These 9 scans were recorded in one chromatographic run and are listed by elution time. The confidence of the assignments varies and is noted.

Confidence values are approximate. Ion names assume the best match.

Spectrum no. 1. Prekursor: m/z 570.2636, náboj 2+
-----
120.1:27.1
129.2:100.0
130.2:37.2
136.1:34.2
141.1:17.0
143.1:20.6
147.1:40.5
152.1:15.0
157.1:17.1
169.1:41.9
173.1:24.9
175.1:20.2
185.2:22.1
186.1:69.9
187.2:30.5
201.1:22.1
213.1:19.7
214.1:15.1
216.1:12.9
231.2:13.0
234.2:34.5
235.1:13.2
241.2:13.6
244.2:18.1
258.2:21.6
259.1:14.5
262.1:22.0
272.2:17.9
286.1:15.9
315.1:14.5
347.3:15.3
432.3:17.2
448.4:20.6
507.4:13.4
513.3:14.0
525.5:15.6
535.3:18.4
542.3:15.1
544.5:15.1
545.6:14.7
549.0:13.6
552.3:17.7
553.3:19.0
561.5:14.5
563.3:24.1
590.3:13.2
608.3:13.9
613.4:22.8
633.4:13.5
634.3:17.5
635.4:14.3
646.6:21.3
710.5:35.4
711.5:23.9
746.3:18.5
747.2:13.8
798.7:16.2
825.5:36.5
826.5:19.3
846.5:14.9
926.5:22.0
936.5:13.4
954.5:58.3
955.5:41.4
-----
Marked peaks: 147.1 (y1 +K) | 234.2 (y2 +S) | 347.3 (y3 +I) | 448.4 (y4 +T) | 563.3 (y5 +D) | 710.5 (y6 +F) | 825.5 (y7 +D) | 954.5 (y8 +E) | 186.1 (b2 +GQ) | 315.1 (b3 +E) | 129.2 (y1-H2O) | 216.1 (y2-H2O) | 936.5 (y8-H2O) | 169.1 (b2-NH3) | 561.5 (parent-H2O^2+) | 120.1 (Imm-F) | 826.5 (y7 iso1) | 955.5 (y8 iso1)
Rank 1: GQEDFDTISK
Probability: 99%
Next best: none in contention
Theoretical neutral mass: 1138.5142 Da
Explained intensity: 42%
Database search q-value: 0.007
Protein: Sorting nexin-2 (A0A913Y7U5)
Residues whose order the peaks leave open: G1-Q2

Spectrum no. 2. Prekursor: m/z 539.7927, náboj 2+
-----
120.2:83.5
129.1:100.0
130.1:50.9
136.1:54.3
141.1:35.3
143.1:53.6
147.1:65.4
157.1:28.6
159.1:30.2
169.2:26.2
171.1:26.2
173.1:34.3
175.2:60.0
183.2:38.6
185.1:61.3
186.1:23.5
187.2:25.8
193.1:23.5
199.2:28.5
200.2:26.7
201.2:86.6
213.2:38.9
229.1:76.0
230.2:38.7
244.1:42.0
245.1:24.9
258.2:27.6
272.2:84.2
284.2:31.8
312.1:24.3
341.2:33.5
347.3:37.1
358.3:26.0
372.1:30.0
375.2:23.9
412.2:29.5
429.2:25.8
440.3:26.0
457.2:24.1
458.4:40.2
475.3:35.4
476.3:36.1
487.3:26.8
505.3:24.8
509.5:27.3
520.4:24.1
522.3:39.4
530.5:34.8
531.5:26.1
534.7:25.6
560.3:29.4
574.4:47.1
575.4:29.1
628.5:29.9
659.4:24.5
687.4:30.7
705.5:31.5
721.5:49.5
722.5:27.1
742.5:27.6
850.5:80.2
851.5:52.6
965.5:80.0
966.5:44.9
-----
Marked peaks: 147.1 (y1 +K) | 347.3 (y3 +TV) | 475.3 (y4 +Q) | 574.4 (y5 +V) | 721.5 (y6 +F) | 850.5 (y7 +E) | 965.5 (y8 +D) | 229.1 (b2 +LD) | 358.3 (b3 +E) | 505.3 (b4 +F) | 129.1 (y1-H2O) | 487.3 (b4-H2O) | 201.2 (a2) | 120.2 (Imm-F) | 722.5 (y6 iso1) | 851.5 (y7 iso1) | 966.5 (y8 iso1)
Rank 1: LDEFVQTVK
Probability: 98%
Next best: none in contention
Theoretical neutral mass: 1077.5706 Da
Explained intensity: 37%
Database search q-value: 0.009
Protein: Uncharacterized protein (A0A913WT23)
Residues whose order the peaks leave open: T7-V8

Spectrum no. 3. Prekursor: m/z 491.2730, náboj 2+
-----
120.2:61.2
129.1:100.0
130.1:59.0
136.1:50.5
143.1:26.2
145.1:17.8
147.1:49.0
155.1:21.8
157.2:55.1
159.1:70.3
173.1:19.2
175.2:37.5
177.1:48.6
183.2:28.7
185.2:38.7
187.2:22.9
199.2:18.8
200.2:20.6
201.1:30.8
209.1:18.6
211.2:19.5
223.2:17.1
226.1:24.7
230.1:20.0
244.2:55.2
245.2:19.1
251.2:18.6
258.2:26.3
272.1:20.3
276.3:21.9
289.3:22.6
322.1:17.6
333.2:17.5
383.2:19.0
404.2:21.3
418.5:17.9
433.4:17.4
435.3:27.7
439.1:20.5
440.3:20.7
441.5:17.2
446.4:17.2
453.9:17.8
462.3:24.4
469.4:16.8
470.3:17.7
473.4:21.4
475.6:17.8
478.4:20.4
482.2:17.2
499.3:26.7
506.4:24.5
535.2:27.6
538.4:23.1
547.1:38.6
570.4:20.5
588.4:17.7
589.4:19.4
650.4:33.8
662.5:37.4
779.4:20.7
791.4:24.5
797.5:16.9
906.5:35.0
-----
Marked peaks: 147.1 (y1 +K) | 547.1 (y5) | 797.5 (y7 +SY) | 185.2 (b2 +LA) | 272.1 (b3 +S) | 435.3 (b4 +Y) | 129.1 (y1-H2O) | 226.1 (y2-H2O) | 779.4 (y7-H2O) | 157.2 (a2) | 244.2 (y2 or a3) | 482.2 (parent-H2O^2+) | 120.2 (Imm-F) | 136.1 (Imm-Y)
Rank 1: LASYGFVPK
Probability: 85%
Next best: none in contention
Theoretical neutral mass: 980.5331 Da
Explained intensity: 32%
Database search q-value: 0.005
Residues whose order the peaks leave open: L1-A2, G5-P8

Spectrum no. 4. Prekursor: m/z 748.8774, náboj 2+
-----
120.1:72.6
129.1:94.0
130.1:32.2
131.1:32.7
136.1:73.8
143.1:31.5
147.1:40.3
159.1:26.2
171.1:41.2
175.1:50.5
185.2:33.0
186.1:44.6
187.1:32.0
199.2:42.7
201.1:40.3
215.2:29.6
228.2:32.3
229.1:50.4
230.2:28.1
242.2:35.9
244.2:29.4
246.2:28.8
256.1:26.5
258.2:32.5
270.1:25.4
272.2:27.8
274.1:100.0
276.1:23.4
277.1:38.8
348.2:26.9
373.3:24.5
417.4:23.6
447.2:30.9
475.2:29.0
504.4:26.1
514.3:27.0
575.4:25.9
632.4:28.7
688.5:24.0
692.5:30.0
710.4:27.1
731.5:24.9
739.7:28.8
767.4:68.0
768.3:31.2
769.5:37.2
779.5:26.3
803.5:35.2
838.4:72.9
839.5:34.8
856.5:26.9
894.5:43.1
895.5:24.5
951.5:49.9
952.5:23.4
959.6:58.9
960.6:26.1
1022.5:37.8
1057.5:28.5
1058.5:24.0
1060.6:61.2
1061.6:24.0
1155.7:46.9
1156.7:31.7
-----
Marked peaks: 175.1 (y1 +R) | 710.4 (y6) | 767.4 (y7 +G) | 838.4 (y8 +A) | 951.5 (y9 +L) | 1022.5 (y10 +A) | 199.2 (b2 +VV) | 475.2 (b4 +FE) | 215.2 (y2-NH3) | 856.5 (b9-H2O) | 171.1 (a2) | 120.1 (Imm-F) | 136.1 (Imm-Y) | 768.3 (y7 iso1) | 839.5 (y8 iso1) | 952.5 (y9 iso1)
Rank 1: VVFEALAGSNYNGR
Probability: 98%
Next best: none in contention
Theoretical neutral mass: 1495.7419 Da
Explained intensity: 30%
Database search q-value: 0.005
Protein: Deleted in malignant brain tumors 1 protein-like (A0A913YMY8)
Residues whose order the peaks leave open: F3-E4, S9-G13

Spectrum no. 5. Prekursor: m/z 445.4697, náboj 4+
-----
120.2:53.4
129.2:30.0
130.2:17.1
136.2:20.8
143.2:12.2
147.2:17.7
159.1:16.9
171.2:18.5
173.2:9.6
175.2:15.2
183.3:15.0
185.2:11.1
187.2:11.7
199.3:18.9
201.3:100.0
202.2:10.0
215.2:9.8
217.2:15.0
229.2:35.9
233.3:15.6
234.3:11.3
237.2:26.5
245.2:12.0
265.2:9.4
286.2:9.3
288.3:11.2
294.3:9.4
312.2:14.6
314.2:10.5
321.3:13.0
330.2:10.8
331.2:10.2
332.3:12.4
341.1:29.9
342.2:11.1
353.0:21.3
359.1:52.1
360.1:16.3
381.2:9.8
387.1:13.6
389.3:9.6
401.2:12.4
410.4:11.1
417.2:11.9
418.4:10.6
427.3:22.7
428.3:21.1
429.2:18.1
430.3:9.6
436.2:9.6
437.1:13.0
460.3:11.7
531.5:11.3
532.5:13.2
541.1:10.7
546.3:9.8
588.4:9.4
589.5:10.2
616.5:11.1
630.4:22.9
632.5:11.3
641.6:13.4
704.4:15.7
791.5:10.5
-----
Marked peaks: nothing assigned
Rank 1: no peptide assigned

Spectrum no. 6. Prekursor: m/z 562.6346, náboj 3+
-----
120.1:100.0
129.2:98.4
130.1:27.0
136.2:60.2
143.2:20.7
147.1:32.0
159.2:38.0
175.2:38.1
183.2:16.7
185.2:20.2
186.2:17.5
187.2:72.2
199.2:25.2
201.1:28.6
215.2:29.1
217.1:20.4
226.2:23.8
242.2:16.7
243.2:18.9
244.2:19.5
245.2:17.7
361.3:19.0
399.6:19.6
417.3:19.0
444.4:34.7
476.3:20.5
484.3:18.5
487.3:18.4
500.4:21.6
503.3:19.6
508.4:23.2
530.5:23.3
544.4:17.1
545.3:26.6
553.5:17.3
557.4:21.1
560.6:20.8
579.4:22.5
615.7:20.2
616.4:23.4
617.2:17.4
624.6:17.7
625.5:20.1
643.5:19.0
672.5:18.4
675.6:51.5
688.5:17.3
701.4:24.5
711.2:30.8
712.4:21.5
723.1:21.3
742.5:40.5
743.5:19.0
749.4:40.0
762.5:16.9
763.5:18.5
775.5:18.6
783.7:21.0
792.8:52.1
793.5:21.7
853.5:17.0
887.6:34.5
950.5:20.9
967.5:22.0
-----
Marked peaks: 147.1 (y1 +K) | 361.3 (y3 +TI) | 508.4 (y4 +F) | 579.4 (y5 +A) | 742.5 (y6 +Y) | 967.5 (y8 +PQ) | 484.3 (y8^2+) | 217.1 (b2 +ES) | 129.2 (y1-H2O) | 242.2 (y2-H2O) | 243.2 (y2-NH3) | 199.2 (b2-H2O) | 701.4 (b6-H2O) | 120.1 (Imm-F) | 136.2 (Imm-Y) | 743.5 (y6 iso1)
Rank 1: ESFLKNPQYAFTIK
Probability: 98%
Next best: none in contention
Theoretical neutral mass: 1684.8825 Da
Explained intensity: 32%
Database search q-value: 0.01
Protein: Calpain-5-like (A0A913XG94)
Residues whose order the peaks leave open: E1-S2, F3-N6, P7-Q8, T12-I13

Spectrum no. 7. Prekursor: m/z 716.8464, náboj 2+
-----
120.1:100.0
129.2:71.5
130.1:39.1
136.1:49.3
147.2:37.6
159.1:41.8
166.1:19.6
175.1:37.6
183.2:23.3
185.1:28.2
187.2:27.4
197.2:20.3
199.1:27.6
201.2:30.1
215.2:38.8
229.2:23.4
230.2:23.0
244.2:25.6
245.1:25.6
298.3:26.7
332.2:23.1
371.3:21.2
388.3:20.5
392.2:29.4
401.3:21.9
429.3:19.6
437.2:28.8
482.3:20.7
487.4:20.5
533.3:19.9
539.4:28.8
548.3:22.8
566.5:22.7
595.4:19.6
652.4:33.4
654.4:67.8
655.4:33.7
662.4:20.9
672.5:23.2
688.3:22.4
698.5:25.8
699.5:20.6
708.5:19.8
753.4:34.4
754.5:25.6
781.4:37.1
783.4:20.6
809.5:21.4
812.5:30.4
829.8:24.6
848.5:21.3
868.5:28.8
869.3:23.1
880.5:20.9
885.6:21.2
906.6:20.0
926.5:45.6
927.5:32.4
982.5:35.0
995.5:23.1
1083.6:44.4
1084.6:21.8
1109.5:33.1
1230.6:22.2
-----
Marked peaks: 654.4 (y6) | 753.4 (y7 +V) | 868.5 (y8 +D) | 982.5 (y9 +N) | 1083.6 (y10 +T) | 1230.6 (y11 +F) | 185.1 (b2-H2O) | 332.2 (b3-H2O) | 548.3 (b5-NH3) | 662.4 (b6-H2O) | 175.1 (y1 or a2) | 120.1 (Imm-F) | 655.4 (y6 iso1) | 1084.6 (y10 iso1)
Rank 1: TTFTNDVGFAGFR
Probability: 98%
Next best: none in contention
Theoretical neutral mass: 1431.6783 Da
Explained intensity: 28%
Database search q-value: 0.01
Protein: Uncharacterized protein (A0A913Y4H9)
Residues whose order the peaks leave open: G8-R13

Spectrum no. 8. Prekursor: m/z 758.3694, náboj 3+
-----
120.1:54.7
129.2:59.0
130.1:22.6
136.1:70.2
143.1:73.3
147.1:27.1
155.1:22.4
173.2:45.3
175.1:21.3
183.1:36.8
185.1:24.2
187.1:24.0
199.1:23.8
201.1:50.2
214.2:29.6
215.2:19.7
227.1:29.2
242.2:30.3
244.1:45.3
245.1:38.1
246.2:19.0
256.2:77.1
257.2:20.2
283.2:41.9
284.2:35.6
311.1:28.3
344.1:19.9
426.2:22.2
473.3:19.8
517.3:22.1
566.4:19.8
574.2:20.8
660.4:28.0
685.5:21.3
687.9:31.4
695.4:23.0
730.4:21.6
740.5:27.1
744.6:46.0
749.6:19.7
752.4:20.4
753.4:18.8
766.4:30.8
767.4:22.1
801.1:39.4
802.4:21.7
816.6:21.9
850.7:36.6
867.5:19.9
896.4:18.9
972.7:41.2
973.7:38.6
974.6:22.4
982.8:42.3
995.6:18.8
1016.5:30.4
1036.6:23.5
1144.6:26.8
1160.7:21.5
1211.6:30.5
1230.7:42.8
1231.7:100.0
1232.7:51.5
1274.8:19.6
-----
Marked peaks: nothing assigned
Rank 1: no reliable match

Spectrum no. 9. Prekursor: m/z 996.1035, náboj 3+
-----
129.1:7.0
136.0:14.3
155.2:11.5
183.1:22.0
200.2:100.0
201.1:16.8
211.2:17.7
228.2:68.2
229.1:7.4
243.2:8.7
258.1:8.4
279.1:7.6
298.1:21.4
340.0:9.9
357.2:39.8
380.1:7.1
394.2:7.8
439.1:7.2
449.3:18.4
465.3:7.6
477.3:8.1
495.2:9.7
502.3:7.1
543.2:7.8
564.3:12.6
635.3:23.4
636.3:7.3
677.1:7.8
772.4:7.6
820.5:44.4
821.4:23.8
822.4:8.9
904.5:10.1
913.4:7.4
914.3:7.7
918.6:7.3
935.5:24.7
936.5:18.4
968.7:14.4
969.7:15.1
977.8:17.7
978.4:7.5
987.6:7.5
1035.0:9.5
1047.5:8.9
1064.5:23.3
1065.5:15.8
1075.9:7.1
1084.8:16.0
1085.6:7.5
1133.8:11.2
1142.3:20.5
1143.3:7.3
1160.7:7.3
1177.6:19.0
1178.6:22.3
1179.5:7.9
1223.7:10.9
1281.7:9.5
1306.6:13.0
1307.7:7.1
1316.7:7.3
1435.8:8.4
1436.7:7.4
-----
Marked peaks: nothing assigned
Rank 1: unidentified

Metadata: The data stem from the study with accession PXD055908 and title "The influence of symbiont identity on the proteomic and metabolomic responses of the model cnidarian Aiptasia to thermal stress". The sample derives from Exaiptasia diaphana. Host fraction separated from symbionts by centrifugation, freeze-dried; proteins from metabolite-extraction pellet by filter-aided prep (SDC, reduction, alkylation, trypsin), C18 desalting; nanoLC C18 gradient, Orbitrap Fusion Lumos DDA top-20 HCD, ion-trap MS2. Experimental condition: material: host tissue fraction (symbionts removed). The digest was prepared with trypsin. Spectra were recorded on Orbitrap Fusion Lumos using HCD fragmentation. Fragment masses are of low resolution, good to about 0.5 m/z.